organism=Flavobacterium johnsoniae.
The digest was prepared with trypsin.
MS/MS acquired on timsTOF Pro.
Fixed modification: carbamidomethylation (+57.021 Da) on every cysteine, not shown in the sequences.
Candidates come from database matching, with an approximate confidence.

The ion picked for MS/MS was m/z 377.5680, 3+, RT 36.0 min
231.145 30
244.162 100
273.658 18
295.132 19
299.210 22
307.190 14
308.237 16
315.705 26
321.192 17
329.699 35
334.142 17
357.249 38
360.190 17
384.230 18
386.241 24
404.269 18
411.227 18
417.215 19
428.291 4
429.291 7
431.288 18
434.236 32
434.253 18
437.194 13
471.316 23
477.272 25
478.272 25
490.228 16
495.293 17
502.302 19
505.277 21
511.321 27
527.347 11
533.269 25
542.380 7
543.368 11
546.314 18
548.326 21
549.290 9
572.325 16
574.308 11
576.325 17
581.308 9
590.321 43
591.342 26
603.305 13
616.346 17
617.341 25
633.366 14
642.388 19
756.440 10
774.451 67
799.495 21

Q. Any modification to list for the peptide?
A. None to report.

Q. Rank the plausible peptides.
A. KKEGFLALPK 99%

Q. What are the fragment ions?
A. 244.16 [y2] | 357.25 [y3] | 428.29 [y4] | 386.24 [b3] | 590.32 [b5] | 774.45 [b7] | 572.33 [b5-H2O] | 756.44 [b7-H2O] | 334.14 [int. EGF]

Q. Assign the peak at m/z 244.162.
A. m/z 244.162 is due to y2, that is, the last 2 residues (PK), charge 1+.

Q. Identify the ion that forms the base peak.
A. m/z 244.162, ion y2, the last 2 residues (PK), charge 1+.

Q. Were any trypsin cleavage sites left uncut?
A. 2, namely after K1 and K2.